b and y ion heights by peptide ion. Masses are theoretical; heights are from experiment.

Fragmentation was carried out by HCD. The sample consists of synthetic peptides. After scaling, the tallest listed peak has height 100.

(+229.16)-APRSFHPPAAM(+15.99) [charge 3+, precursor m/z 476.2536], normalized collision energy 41
```text
m=166.053;h=20 = y1
m=237.090;h=6 = y2
m=277.684;h=4 = b3^2+
m=301.207;h=8 = b1
m=321.200;h=5 = b4^2+
m=394.734;h=9 = b5^2+
m=405.180;h=2 = y4
m=463.264;h=100 = b6^2+
m=502.233;h=3 = y5
m=511.790;h=17 = b7^2+
m=554.361;h=1 = b3
m=560.317;h=6 = b8^2+
m=595.835;h=4 = b9^2+
m=641.393;h=2 = b4
m=788.462;h=9 = b5
m=925.521;h=11 = b6
```

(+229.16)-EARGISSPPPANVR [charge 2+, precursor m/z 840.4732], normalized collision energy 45
```text
m=175.119;h=100 = y1
m=274.187;h=14 = y2
m=359.213;h=39 = b1
m=388.230;h=7 = y3
m=430.250;h=17 = b2
m=465.764;h=9 = b7^2+
m=514.290;h=26 = b8^2+
m=556.320;h=13 = y5
m=562.817;h=32 = b9^2+
m=611.343;h=14 = b10^2+
m=653.373;h=14 = y6
m=661.370;h=10 = y13^2+
m=703.883;h=9 = b12^2+
m=750.426;h=52 = y7
m=837.458;h=9 = y8
m=924.490;h=16 = y9
m=930.521;h=10 = b7
m=1094.595;h=12 = y11
```

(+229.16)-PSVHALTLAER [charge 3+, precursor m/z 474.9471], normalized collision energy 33
```text
m=175.119;h=32 = y1
m=304.162;h=4 = y2
m=325.695;h=86 = b4^2+
m=361.213;h=100 = b5^2+
m=375.199;h=20 = y3
m=414.255;h=10 = b2
m=417.755;h=23 = b6^2+
m=455.759;h=17 = y8^2+
m=468.279;h=11 = b7^2+
m=488.283;h=25 = y4
m=513.323;h=18 = b3
m=524.821;h=5 = b8^2+
m=560.340;h=3 = b9^2+
m=589.330;h=77 = y5
m=624.861;h=1 = b10^2+
m=650.382;h=9 = b4
m=702.414;h=60 = y6
m=773.452;h=60 = y7
m=910.510;h=4 = y8
```

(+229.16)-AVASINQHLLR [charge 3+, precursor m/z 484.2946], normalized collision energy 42
```text
m=175.119;h=75 = y1
m=269.677;h=10 = y4^2+
m=288.203;h=28 = y2
m=301.207;h=50 = b1
m=400.276;h=69 = b2
m=401.287;h=53 = y3
m=471.313;h=96 = b3
m=538.346;h=31 = y4
m=558.345;h=100 = b4
m=666.405;h=12 = y5
m=671.429;h=12 = b5
m=780.448;h=21 = y6
m=785.472;h=10 = b6
```

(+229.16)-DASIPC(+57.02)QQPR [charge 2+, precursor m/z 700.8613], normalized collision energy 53
```text
m=175.119;h=24 = y1
m=272.172;h=28 = y2
m=345.197;h=66 = b1
m=400.230;h=3 = y3
m=416.234;h=48 = b2
m=493.248;h=1 = y8^2+
m=503.266;h=100 = b3
m=528.289;h=3 = y4
m=616.350;h=22 = b4
m=688.320;h=1 = y5
m=785.372;h=5 = y6
m=1056.526;h=3 = y9
```

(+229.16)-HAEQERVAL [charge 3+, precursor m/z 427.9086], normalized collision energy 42
```text
m=132.102;h=12 = y1
m=184.118;h=34 = b1^2+
m=203.139;h=4 = y2
m=219.637;h=4 = b2^2+
m=284.158;h=6 = b3^2+
m=348.187;h=4 = b4^2+
m=367.229;h=100 = b1
m=412.709;h=2 = b5^2+
m=438.266;h=25 = b2
m=458.309;h=9 = y4
m=490.759;h=12 = b6^2+
m=567.309;h=15 = b3
m=587.351;h=10 = y5
m=695.367;h=3 = b4
m=715.410;h=11 = y6
m=824.410;h=3 = b5
m=844.452;h=4 = y7
m=915.489;h=1 = y8
```

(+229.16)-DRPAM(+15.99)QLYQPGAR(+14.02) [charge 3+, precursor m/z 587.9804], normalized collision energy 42
```text
m=189.135;h=60 = y1
m=207.627;h=9 = y4^2+
m=251.153;h=15 = b2^2+
m=260.172;h=2 = y2
m=299.679;h=2 = b3^2+
m=317.193;h=17 = y3
m=335.198;h=5 = b4^2+
m=345.197;h=14 = b1
m=353.188;h=2 = y6^2+
m=408.715;h=4 = b5^2+
m=414.246;h=100 = y4
m=472.745;h=11 = b6^2+
m=501.298;h=4 = b2
m=529.287;h=15 = b7^2+
m=542.305;h=25 = y5
m=610.818;h=9 = b8^2+
m=631.322;h=1 = y11^2+
m=674.848;h=6 = b9^2+
m=705.368;h=39 = y6
m=709.372;h=2 = y12^2+
m=751.885;h=1 = b11^2+
m=818.452;h=16 = y7
m=946.510;h=9 = y8
```

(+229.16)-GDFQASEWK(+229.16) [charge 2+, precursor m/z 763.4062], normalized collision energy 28
```text
m=287.192;h=11 = b1
m=376.276;h=47 = y1
m=402.219;h=100 = b2
m=549.287;h=19 = b3
m=562.355;h=65 = y2
m=677.346;h=37 = b4
m=691.398;h=16 = y3
m=748.383;h=37 = b5
m=778.430;h=38 = y4
m=835.415;h=18 = b6
m=849.467;h=37 = y5
m=964.457;h=49 = b7
m=977.525;h=12 = y6
m=1124.594;h=50 = y7
m=1150.537;h=16 = b8
m=1239.621;h=8 = y8
```

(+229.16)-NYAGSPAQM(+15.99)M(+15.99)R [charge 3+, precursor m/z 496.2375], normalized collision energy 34
```text
m=175.119;h=6 = y1
m=299.128;h=1 = y4^2+
m=322.154;h=2 = y2
m=383.173;h=94 = y6^2+
m=426.689;h=9 = y7^2+
m=469.190;h=5 = y3
m=507.276;h=100 = b2
m=578.314;h=16 = b3
m=597.248;h=15 = y4
m=635.335;h=17 = b4
m=668.285;h=18 = y5
m=722.367;h=30 = b5
m=765.338;h=49 = y6
m=852.370;h=6 = y7
m=909.392;h=12 = y8
m=980.429;h=2 = y9
```

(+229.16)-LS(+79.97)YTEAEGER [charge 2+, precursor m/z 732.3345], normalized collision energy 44
```text
m=175.119;h=100 = y1
m=304.162;h=4 = y2
m=343.254;h=33 = b1
m=361.183;h=56 = y3
m=490.226;h=6 = y4
m=510.253;h=1 = b2
m=561.263;h=26 = y5
m=690.305;h=5 = y6
m=791.353;h=4 = y7
m=954.416;h=4 = y8
```

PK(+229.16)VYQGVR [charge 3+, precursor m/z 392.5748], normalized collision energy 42
```text
m=175.119;h=100 = y1
m=228.163;h=10 = b2^2+
m=331.209;h=35 = y3
m=455.318;h=71 = b2
m=459.267;h=48 = y4
m=539.832;h=11 = y7^2+
m=622.331;h=46 = y5
m=721.399;h=21 = y6
```